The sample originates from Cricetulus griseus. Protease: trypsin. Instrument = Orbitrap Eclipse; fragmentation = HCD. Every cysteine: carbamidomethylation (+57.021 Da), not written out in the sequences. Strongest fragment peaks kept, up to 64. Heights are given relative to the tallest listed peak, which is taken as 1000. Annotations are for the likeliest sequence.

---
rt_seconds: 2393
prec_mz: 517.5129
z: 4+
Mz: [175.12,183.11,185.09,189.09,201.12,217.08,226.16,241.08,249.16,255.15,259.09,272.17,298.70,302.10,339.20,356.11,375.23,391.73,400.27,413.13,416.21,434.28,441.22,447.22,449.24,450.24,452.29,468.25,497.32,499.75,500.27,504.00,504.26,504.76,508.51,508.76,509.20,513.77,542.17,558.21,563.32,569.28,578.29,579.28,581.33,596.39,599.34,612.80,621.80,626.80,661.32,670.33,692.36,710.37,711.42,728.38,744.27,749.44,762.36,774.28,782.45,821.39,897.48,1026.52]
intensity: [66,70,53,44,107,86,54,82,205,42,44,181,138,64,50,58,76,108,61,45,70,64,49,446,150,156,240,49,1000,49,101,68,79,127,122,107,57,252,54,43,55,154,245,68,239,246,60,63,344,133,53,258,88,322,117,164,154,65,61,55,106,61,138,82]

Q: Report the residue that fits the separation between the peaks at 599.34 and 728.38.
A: The gap comes to 129.04. The residue that fits is glutamate (E), residue mass 129.04.

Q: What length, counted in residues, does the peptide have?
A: 18 residues in total.

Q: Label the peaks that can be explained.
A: 175.12 -> y1, 272.17 -> y2, 400.27 -> y3, 497.32 -> y4, 249.16 -> y4^2+, 596.39 -> y5, 298.70 -> y5^2+, 711.42 -> y6, 782.45 -> y7, 391.73 -> y7^2+, 897.48 -> y8, 449.24 -> y8^2+, 1026.52 -> y9, 513.77 -> y9^2+, 578.29 -> y10^2+, 621.80 -> y11^2+, 670.33 -> y12^2+, 447.22 -> y12^3+, 599.34 -> b5, 728.38 -> b6, 255.15 -> y2-NH3, 504.76 -> y9-H2O^2+, 569.28 -> y10-H2O^2+, 612.80 -> y11-H2O^2+, 661.32 -> y12-H2O^2+, 339.20 -> b3-H2O, 452.29 -> b4-H2O, 581.33 -> b5-H2O, 710.37 -> b6-H2O, 201.12 -> a2, 185.09 -> int PS, 189.09 -> int SE-CO, 217.08 -> int SE, 226.16 -> int PK, 241.08 -> int EE-H2O, 259.09 -> int EE, 302.10 -> int DAD, 500.27 -> int KIEE, 558.21 -> int PSEED

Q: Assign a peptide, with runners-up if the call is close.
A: EVKIEEPSEEDADVPKPR - high

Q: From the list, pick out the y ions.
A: y1, y2, y3, y4, y5, y6, y7, y8, y9, y10, y11 and y12.

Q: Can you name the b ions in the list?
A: b5 and b6.

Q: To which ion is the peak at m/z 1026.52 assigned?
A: Peak at m/z 1026.52, assigned y9: the last 9 residues (EDADVPKPR), charge 1+.

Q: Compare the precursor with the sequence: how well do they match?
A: The error is +2.8 ppm relative to the theoretical m/z of 517.5115.